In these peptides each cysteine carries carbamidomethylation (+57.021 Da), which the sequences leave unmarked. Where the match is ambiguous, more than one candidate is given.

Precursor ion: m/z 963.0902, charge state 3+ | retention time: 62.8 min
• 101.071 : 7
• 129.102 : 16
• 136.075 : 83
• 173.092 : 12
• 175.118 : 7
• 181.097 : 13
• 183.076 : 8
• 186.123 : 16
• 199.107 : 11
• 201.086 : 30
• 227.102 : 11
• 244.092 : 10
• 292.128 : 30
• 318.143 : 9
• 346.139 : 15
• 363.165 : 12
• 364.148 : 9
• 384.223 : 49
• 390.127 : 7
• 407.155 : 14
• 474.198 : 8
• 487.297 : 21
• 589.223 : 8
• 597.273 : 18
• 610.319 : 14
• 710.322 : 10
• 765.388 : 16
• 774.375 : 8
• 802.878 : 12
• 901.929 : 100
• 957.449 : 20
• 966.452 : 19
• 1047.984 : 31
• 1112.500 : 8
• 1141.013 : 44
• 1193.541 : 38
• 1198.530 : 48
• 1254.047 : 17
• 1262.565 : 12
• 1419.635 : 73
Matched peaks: 175.118 y1 +R; 487.297 y4 +LAQ; 765.388 y6 +YD; 1193.541 y10; 597.273 y10^2; 1419.635 y12 +PE; 710.322 y12^2; 774.375 y13^2 +K; 802.878 y14^2 +G; 901.929 y16^2 +PT; 966.452 y17^2 +E; 1047.984 y18^2 +Y; 1112.500 y19^2 +E; 1141.013 y20^2 +G; 1198.530 y21^2 +D; 1262.565 y22^2 +Q; 201.086 b2 +EA; 364.148 b3 +Y; 957.449 y17-H2O^2; 1254.047 y22-NH3^2; 183.076 b2-H2O; 346.139 b3-H2O; 474.198 b4-H2O; 589.223 b5-H2O; 173.092 a2; 181.097 int. PT-H2O; 186.123 int. GK; 199.107 int. PT; 227.102 int. EP; 244.092 int. QD; 292.128 int. YQ; 363.165 int. AYQ; 384.223 int. PTGK; 407.155 int. YQD; 610.319 int. PTGKPE; 101.071 Q immonium; 136.075 Y immonium
Best candidate: EAYQDGEYEPTGKPEPESDYDLAQR
How sure: high
Next best: -
Mods: none; Calculated monoisotopic mass: 2886.2468 Da; Precursor mass error: +0.7 ppm; Bond coverage: 15 of 24; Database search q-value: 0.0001; Measured neutral mass: 2886.249 Da; Stretches of unproven order: E1-A2, P10-T11, P14-E15, P16-D19, Y20-D21, L22-Q24

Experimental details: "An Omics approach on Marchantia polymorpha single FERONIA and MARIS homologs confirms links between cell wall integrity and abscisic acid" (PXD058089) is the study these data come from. Sample from Marchantia polymorpha. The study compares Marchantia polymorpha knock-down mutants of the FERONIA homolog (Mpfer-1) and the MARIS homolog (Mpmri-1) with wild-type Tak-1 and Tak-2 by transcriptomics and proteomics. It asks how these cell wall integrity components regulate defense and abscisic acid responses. The sample: run type: fraction series; material: thallus with rhizoids; pooled conditions: Tak-1, Tak-2, Mpfer-1, Mpmri-1; extract: strong cation exchange fractionation; fraction: SCX fraction 5. Protease: trypsin. Instrument: Q Exactive Plus (fragmentation by HCD).